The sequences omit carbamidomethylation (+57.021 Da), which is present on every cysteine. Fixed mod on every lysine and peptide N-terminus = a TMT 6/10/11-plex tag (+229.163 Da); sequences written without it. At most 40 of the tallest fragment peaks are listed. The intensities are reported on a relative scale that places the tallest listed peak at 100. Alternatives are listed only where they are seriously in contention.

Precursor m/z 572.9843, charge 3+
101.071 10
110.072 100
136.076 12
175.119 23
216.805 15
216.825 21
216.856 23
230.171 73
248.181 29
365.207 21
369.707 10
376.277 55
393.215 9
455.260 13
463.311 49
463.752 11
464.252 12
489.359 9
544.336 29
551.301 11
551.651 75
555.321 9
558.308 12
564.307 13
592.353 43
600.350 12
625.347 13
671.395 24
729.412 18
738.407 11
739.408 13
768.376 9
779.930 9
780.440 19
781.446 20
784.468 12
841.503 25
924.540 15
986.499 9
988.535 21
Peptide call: LQEALGM(+15.99)HESK 99%
PTMs: oxidation on M7
Elemental formula: C68[13C]8H127N17[15N]2O23S
Monoisotopic mass: 1715.9282 Da
Bond coverage: 8 of 10
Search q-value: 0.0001
Source protein: ATP-dependent RNA helicase DHX30 (Dhx30, Q5BJS0)
Position in protein: 688-698
Species: Rattus norvegicus
Precursor neutral mass: 1715.931 Da
Residues the ladder does not order: L1-E3
Assignments:
101.071 10 imm Q
110.072 100 imm H
136.076 12 unassigned
175.119 23 unassigned
216.805 15 unassigned
216.825 21 unassigned
216.856 23 unassigned
230.171 73 whole tag
248.181 29 unassigned
365.207 21 y4++
369.707 10 unassigned
376.277 55 y1
393.215 9 unassigned
455.260 13 unassigned
463.311 49 y2
463.752 11 unassigned
464.252 12 unassigned
489.359 9 unassigned
544.336 29 unassigned
551.301 11 unassigned
551.651 75 precursor-CH4SO+++
555.321 9 unassigned
558.308 12 unassigned
564.307 13 unassigned
592.353 43 y3
600.350 12 b3
625.347 13 unassigned
671.395 24 b4
729.412 18 y4
738.407 11 unassigned
739.408 13 unassigned
768.376 9 unassigned
779.930 9 unassigned
780.440 19 unassigned
781.446 20 unassigned
784.468 12 b5
841.503 25 b6
924.540 15 b7-CH4SO
986.499 9 unassigned
988.535 21 b7

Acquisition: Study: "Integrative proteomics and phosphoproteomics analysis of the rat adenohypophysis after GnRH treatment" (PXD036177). Source organism: Rattus norvegicus. Experimental condition: material: adenohypophysis; multiplexed conditions: negative control and GnRH (gonadorelin) treated. Digestion was done with trypsin. Acquired on Q Exactive HF with HCD.